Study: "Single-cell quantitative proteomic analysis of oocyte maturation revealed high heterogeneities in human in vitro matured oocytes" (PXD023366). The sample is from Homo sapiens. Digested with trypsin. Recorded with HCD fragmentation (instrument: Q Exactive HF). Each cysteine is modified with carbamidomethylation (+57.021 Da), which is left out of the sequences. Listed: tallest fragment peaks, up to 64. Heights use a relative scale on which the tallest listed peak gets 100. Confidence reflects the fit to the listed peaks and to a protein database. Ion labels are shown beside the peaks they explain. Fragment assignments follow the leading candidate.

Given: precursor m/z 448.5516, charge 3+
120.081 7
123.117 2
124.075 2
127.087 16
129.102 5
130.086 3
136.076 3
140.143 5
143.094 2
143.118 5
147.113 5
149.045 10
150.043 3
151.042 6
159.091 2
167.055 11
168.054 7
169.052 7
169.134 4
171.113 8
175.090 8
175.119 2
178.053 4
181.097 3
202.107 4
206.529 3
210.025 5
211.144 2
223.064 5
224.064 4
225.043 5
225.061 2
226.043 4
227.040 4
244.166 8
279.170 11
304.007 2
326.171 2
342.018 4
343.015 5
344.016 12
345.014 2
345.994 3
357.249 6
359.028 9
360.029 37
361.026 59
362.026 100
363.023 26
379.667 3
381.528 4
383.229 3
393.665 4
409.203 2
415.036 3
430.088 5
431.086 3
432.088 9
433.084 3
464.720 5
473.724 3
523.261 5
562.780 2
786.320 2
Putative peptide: none found